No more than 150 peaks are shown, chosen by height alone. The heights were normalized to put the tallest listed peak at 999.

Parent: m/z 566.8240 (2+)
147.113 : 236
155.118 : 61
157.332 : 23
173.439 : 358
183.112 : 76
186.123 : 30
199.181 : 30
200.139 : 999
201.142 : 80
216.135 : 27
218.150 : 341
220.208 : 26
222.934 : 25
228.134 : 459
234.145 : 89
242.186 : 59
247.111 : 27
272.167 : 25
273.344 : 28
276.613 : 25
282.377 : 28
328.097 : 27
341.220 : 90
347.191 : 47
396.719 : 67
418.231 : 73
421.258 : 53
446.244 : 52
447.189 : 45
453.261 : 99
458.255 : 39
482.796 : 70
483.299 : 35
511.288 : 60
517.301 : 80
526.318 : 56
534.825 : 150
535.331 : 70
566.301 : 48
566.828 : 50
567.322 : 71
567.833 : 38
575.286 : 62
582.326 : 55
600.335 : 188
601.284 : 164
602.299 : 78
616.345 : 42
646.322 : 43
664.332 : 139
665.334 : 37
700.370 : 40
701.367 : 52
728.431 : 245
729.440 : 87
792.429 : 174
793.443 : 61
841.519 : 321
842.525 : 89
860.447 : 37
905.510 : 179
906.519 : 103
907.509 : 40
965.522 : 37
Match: NIIKM[Oxidation]VAEAK (prob. 99%)
Modified residues: oxidation on M5; Elemental formula: C49H89N13O15S; Error: +1.1 ppm; Explained intensity: 72%; Cleavages seen: 8 of 9; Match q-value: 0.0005; From protein: Transketolase, N-terminal (Sedoheptulose-7-phosphate:D-glyceraldehyde-3-phosphate glycolaldehydetransferase) (tkt1, Q185J6); Residues: 14-23; Taxon: Clostridioides difficile; Precursor neutral mass: 1131.633 Da; Order taken from the database: N1-I2
Interpreted peaks: 147.113 = y(1), 200.139 = a(2), 201.142 = a(2) iso1, 218.150 = y(2), 228.134 = b(2), 242.186 = int. IK, 247.111 = int. M[Oxidation]V, 341.220 = b(3), 347.191 = y(3), 396.719 = y(7)++, 418.231 = y(4), 421.258 = y(8)-CH4SO++, 446.244 = int. KM[Oxidation]VA, 447.189 = int. M[Oxidation]VAE, 453.261 = y(8)++, 458.255 = b(8)++, 517.301 = y(5), 534.825 = prec-CH4SO++, 535.331 = prec-CH4SO++ iso1, 566.828 = prec++, 600.335 = y(6)-CH4SO, 616.345 = b(5), 646.322 = y(6)-H2O, 664.332 = y(6), 665.334 = y(6) iso1, 728.431 = y(7)-CH4SO, 729.440 = y(7)-CH4SO iso1, 792.429 = y(7), 841.519 = y(8)-CH4SO, 842.525 = y(8)-CH4SO iso1, 905.510 = y(8), 906.519 = y(8) iso1

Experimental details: The sample under study is from Clostridioides difficile 630. Sample details: strain: 630; material: cell lysate; extract: RNA-bait pull-down eluate (streptavidin beads). Proteins were subjected to digestion with trypsin. MS2 spectra: HCD, acquired on Orbitrap Fusion.